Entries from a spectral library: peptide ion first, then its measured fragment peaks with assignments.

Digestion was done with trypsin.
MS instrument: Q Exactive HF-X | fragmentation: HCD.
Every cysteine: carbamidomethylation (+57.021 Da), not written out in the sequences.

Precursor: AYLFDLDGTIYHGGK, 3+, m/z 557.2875
104.054 0.05
120.083 0.42 (immonium F)
129.104 0.10 (y1-H2O)
136.078 0.87 (immonium Y)
140.072 0.06
147.115 0.08 (y1)
169.100 0.05
173.131 0.06
175.122 0.22
185.168 0.55
199.183 0.41
200.106 0.07
201.126 0.20 (int. DL-CO)
203.106 0.23
207.116 1.00 (a2)
213.163 0.37
217.139 0.10
227.179 0.20
229.122 0.11 (int. DL)
231.101 0.21
233.168 0.28
235.111 0.59 (b2)
249.163 0.07
261.161 0.25 (y3)
263.106 0.18 (int. FD)
267.120 0.17
300.939 0.07
348.197 0.08 (b3)
359.197 0.19
369.167 0.07
375.207 0.20
376.192 0.23 (int. LFD)
398.220 0.19 (y4)
429.252 0.08
474.278 0.22
506.269 0.15
530.783 0.11 (y10^2)
560.321 0.06
561.285 0.21 (y5)
577.307 0.13
587.360 0.19
588.294 0.07 (y11^2)
603.318 0.07
614.325 0.06
619.344 0.06
661.831 0.14 (y12^2)
674.372 0.10 (y6)
675.356 0.10
690.388 0.09
691.393 0.14
718.375 0.08 (y13^2)
732.435 0.05
775.420 0.06 (y7)
788.439 0.08
821.433 0.14
822.437 0.31
832.443 0.27 (y8)
887.500 0.44
946.577 0.07
947.470 0.30 (y9)
955.516 0.22
1054.597 0.06
1060.558 0.11 (y10)
1175.589 0.17 (y11)
Chance of being right: 99%

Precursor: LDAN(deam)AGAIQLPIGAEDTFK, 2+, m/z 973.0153
108.608 0.04
129.104 0.03 (y1-H2O)
133.088 0.07
141.068 0.04
147.115 0.05 (y1)
159.079 0.07 (int. DA-CO)
187.074 0.04 (int. DA)
201.126 0.04 (a2)
229.122 0.17 (b2)
242.153 0.09 (int. IQ)
258.111 0.04 (int. AN(deam)A)
294.186 0.03 (y2)
297.124 0.05
300.159 0.10 (b3)
313.191 0.04 (int. AIQ)
315.134 0.09 (int. AN(deam)AG)
357.182 0.04
368.162 0.05
369.182 0.04
373.139 0.05 (int. DAN(deam)A)
386.171 0.04
395.235 0.06 (y3)
400.225 0.03
410.209 0.03
412.152 0.04
415.189 0.05 (b4)
428.220 0.08
440.216 0.04
458.229 0.04 (a5)
481.247 0.04
483.190 0.06
486.227 0.10 (b5)
499.257 0.05
501.201 0.07
510.263 0.08 (y4)
525.236 0.08 (b6-H2O)
543.247 0.06 (b6)
583.278 0.07 (int. PIGAED)
586.293 0.04 (a7)
596.277 0.12 (b7-H2O)
614.287 0.18 (b7)
639.309 0.08 (y5)
669.367 0.04
709.361 0.06 (b8-H2O)
710.352 0.08 (y6)
727.373 0.10 (b8)
767.368 0.23 (y7)
837.421 0.04 (b9-H2O)
855.431 0.08 (b9)
959.497 0.04 (y9-H2O)
968.521 0.07 (b10)
977.508 1.00 (y9)
1056.994 0.08
1090.594 0.29 (y10)
1200.641 0.04 (y11-H2O)
1201.630 0.17 (y11-NH3)
1218.652 0.19 (y11)
1219.653 0.22 (y11 isotope)
1331.741 0.19 (y12)
1332.739 0.20 (y12 isotope)
1402.775 0.05 (y13)
1403.776 0.06 (y13 isotope)
1459.804 0.15 (y14)
1460.799 0.19 (y14 isotope)
Chance of being right: 99%

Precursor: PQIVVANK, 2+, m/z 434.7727
101.073 0.15 (immonium Q)
102.057 0.09
104.055 0.09
110.073 0.41
115.089 0.25
120.083 0.29
129.068 0.10
129.104 0.96 (y1-H2O)
130.088 0.29 (y1-NH3)
131.083 0.11
136.078 0.77
143.120 0.25
145.099 0.42
147.115 0.49 (y1)
158.095 0.08
159.079 0.10
173.095 0.18
173.131 0.14
175.122 0.28
187.110 0.08
191.121 0.16
198.127 0.21 (a2)
204.137 0.50
213.162 0.10
217.140 0.09
226.122 1.00 (b2)
244.132 0.11 (y2-NH3)
248.164 0.13
249.164 0.20
251.154 0.13
258.148 0.09
261.160 0.24 (y2)
269.110 0.14
301.154 0.09
303.182 0.09
305.168 0.09
319.166 0.69
332.197 0.28 (y3)
333.196 0.09
339.208 0.26 (b3)
402.253 0.22
404.231 0.18
416.206 0.09
426.261 0.12 (precursor-NH3^2)
431.268 0.20 (y4)
432.253 0.17
438.179 0.08
438.277 0.16 (b4)
515.338 0.28
516.748 0.15
523.267 0.08
530.338 0.25 (y5)
555.828 0.11
591.261 0.10
595.316 0.11
600.850 0.08
624.318 0.09
628.423 0.17
643.423 0.41 (y6)
649.296 0.09
709.334 0.17
754.461 0.11 (y7-NH3)
771.483 0.17 (y7)
895.430 0.09
Chance of being right: 99%

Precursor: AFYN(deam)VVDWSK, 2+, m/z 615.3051
101.073 0.10
110.073 0.04
115.088 0.12
120.083 0.97 (immonium F)
129.068 0.07
129.104 0.15 (y1-H2O)
136.078 0.65 (immonium Y)
147.115 0.12 (y1)
159.094 0.05 (immonium W)
173.131 0.06
175.121 0.19
183.152 0.24
186.126 0.16
187.147 0.19
191.121 1.00 (a2)
198.126 0.07
199.183 0.08
201.127 0.05
211.147 0.17
214.120 0.06
215.106 0.05 (int. N(deam)V)
215.143 0.10
219.116 0.34 (b2)
226.122 0.21
233.168 0.10
234.148 0.11 (y2)
244.096 0.07
251.106 0.05 (int. YN(deam)-CO)
279.101 0.10 (int. YN(deam))
283.147 0.10
300.919 0.05
302.155 0.05
303.156 0.06
324.123 0.06
341.150 0.28
378.168 0.06 (int. YN(deam)V)
417.249 0.05
420.231 0.19 (y3)
429.207 0.06 (int. N(deam)VVD)
444.731 0.07
497.210 0.04 (b4)
529.606 0.07
535.258 0.21 (y4)
557.763 0.06
597.283 0.09
632.288 0.04
634.329 0.25 (y5)
661.349 0.05
662.356 0.06
688.831 0.09
733.400 0.23 (y6)
755.955 0.07
758.352 0.04
793.901 0.04
848.426 0.34 (y7)
887.448 0.23
888.453 0.56
921.412 0.07
1002.469 0.06
1003.479 0.23
1011.492 0.41 (y8)
1015.626 0.06
1017.560 0.10
1131.535 0.05
Chance of being right: 99%